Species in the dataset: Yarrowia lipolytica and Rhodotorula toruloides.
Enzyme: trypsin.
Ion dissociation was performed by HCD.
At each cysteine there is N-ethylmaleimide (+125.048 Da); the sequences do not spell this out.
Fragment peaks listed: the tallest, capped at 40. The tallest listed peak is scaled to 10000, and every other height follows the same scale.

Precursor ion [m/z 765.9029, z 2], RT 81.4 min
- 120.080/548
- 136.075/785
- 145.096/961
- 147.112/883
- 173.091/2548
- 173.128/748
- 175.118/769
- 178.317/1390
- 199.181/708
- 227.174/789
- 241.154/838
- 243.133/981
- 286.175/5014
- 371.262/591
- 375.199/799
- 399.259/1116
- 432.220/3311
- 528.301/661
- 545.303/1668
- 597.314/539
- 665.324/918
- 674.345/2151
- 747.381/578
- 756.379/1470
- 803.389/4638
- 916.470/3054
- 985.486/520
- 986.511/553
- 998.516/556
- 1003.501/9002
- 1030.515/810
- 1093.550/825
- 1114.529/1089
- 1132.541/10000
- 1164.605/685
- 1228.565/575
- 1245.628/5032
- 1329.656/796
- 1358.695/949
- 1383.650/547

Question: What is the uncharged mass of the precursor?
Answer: With 1.00728 as the proton mass, (m/z − 1.00728) × 2 = 1529.791 Da.

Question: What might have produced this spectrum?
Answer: TALLESLEEIGAER
Reliability: 0.99
Not ruled out: none close

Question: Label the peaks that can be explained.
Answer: a2 at 145.096; b2 at 173.091; y1 at 175.118; internal LL-CO at 199.181; internal LL at 227.174; internal LE at 243.133; b3 at 286.175; a4 at 371.262; y3 at 375.199; b4 at 399.259; y4 at 432.220; b5 at 528.301; y5 at 545.303; b6-H2O at 597.314; y6 at 674.345; y7 at 803.389; y8 at 916.470; y9-H2O at 985.486; b9 at 986.511; y9 at 1003.501; y10-H2O at 1114.529; y10 at 1132.541; y11 at 1245.628

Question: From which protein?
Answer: Kinetochore protein SPC25 (Rt10032_c11g4470, A0A511KJA4, Rhodotorula toruloides), residues 108 to 121; number of other genes with the same peptide: 2.

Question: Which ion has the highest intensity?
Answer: The signal at m/z 1132.541 is annotated y10: the last 10 residues (ESLEEIGAER), charge 1+.

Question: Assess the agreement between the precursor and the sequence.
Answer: m/z calculated: 765.9041. Resulting error: -1.6 ppm.